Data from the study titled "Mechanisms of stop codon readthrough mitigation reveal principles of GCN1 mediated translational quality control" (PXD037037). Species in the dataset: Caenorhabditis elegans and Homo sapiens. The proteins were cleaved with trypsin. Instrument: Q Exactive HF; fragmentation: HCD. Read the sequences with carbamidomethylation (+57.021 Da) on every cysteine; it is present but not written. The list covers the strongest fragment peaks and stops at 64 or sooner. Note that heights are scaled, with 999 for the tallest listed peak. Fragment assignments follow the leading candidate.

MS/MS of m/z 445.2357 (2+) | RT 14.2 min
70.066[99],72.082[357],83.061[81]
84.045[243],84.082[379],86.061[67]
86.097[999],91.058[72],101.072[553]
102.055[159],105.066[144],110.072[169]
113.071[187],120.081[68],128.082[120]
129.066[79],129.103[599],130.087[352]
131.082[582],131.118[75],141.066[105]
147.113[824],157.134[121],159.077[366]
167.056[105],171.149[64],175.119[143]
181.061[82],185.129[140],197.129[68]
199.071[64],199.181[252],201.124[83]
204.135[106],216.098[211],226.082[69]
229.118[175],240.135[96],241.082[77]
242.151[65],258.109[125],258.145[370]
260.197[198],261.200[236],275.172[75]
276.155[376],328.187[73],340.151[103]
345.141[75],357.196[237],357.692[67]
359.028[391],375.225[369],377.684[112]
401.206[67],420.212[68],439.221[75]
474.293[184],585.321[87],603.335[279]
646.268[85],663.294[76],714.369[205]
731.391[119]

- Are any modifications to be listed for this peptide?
  No, nothing to report.

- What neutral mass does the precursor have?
  With 1.00728 as the proton mass, (m/z − 1.00728) × 2 = 888.457 Da.

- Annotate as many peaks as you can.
  72.082 [imm V]; 84.045 [imm E-H2O]; 84.082 [imm K-NH3]; 101.072 [imm Q]; 102.055 [imm E]; 129.103 [y(1)-H2O]; 130.087 [y(1)-NH3]; 131.082 [a(2)]; 141.066 [b(2)-H2O]; 147.113 [y(1)]; 159.077 [b(2)]; 258.145 [y(2)-H2O]; 276.155 [y(2)]; 328.187 [int(EVV)]; 345.141 [int(SQE)]; 357.196 [y(6)-H2O²⁺]; 375.225 [y(3)]; 401.206 [y(7)-NH3²⁺]; 474.293 [y(4)]; 585.321 [y(5)-H2O]; 603.335 [y(5)]; 714.369 [y(6)-NH3]; 731.391 [y(6)]

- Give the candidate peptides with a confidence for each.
  ASQEVVEK
Certainty: 99%